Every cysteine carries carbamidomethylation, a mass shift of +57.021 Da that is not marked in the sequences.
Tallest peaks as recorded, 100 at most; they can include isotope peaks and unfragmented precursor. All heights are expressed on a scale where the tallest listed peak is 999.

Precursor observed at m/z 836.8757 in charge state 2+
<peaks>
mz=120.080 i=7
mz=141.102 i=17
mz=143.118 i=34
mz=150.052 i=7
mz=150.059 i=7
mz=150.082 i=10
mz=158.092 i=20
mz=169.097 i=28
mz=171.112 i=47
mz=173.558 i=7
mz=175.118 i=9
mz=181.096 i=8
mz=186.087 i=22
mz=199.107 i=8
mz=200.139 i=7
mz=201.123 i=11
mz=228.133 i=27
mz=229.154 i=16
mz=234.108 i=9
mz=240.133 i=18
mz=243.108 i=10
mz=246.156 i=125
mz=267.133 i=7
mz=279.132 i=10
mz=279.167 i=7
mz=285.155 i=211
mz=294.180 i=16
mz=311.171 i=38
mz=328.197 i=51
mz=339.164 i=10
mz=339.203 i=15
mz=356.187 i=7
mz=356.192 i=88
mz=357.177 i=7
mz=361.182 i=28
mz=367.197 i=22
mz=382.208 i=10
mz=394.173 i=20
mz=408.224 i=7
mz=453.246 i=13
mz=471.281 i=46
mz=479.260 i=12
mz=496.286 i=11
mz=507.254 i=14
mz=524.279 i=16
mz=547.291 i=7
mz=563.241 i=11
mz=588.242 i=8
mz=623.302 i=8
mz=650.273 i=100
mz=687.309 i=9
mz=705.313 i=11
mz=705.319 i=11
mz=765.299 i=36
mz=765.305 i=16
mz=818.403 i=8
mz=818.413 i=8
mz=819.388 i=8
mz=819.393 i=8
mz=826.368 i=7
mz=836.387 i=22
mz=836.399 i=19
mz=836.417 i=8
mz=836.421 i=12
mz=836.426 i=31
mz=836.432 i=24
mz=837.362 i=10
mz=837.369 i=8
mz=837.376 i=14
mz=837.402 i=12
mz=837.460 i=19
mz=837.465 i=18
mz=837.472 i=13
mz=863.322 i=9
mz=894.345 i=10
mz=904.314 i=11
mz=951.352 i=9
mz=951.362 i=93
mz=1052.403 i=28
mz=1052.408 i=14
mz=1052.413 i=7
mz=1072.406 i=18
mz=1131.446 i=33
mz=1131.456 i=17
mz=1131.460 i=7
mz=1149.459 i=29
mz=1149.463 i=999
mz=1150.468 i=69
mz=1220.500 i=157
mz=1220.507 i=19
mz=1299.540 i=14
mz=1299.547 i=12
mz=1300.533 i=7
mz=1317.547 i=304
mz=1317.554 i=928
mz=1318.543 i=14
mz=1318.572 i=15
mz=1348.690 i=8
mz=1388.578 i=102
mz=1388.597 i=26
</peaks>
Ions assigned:
  175.12 y1
  246.16 y2
  361.18 y3
  563.24 y5
  650.27 y6
  765.30 y7
  894.35 y8
  951.36 y9
  1052.41 y10
  1149.46 y11
  1220.50 y12
  1317.55 y13
  1388.60 y14
  171.11 b2
  285.16 b3
  356.19 b4
  453.25 b5
  524.28 b6
  158.09 y1-NH3
  1131.46 y11-H2O
  1299.55 y13-H2O
  339.16 b4-NH3
  507.25 b6-NH3
  143.12 a2
  328.20 a4
  496.29 a6
  141.10 int. AP-CO
  169.10 int. AP
  181.10 int. PT-H2O
  186.09 int. NA
  199.11 int. PT
  200.14 int. LN-CO
  228.13 int. LN
  240.13 int. APA
  367.20 int. PAPT
  1150.47 y11 iso1
Best match: GLNAPAPTGEDSSDDAR
ID confidence: 99%
PTMs: none
Molecular formula: C66H105N21O30
Precursor mass error: +1.9 ppm
Explained intensity: 73%
Bond coverage: 14 of 16
Cleavage: one end was not made by the enzyme

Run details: Material from Schaalia odontolytica was analysed. Experimental condition: material: cell wall; medium: brain heart infusion (BHI) broth; time: 24 h growth; extract: mutanolysin-released cell wall proteins. Protein cleavage by trypsin. The instrument in this experiment was Orbitrap Fusion.